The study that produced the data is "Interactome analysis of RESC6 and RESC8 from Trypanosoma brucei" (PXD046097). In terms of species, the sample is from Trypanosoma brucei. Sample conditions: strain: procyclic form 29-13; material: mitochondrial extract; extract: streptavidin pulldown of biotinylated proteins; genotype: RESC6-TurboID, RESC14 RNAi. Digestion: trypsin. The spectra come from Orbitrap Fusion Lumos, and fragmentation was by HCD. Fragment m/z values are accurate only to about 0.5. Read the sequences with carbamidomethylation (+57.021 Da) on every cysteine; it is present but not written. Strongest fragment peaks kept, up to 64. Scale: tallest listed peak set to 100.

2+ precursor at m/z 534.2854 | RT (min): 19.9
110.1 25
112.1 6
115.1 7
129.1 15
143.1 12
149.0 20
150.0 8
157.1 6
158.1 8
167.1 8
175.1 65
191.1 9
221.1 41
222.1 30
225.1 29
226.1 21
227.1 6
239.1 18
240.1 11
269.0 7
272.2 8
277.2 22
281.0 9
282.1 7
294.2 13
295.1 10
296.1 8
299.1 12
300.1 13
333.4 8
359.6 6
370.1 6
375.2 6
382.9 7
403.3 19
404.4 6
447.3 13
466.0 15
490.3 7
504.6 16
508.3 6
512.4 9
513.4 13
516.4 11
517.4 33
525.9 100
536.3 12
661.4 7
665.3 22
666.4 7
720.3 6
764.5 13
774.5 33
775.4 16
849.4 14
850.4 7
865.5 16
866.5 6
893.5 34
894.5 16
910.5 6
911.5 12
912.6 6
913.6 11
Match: HRIEEVER (firm, 99%)
Modified residues: none; Chemical formula: C44H74N16O15; Intensity explained: 35%; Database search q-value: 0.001; Species: Trypanosoma brucei; Precursor neutral mass: 1066.556 Da
Marked peaks: 157.1: y1-H2O, 175.1: y1, 277.2: b2-NH3, 294.2: b2, 333.4: b5^2, 403.3: y3, 404.4: y3+i, 466.0: y7^2, 508.3: a4, 536.3: b4, 661.4: y5, 665.3: b5, 666.4: b5+i, 764.5: b6, 774.5: y6, 775.4: y6+i, 865.5: a7, 893.5: b7, 894.5: b7+i, 913.6: y7-NH3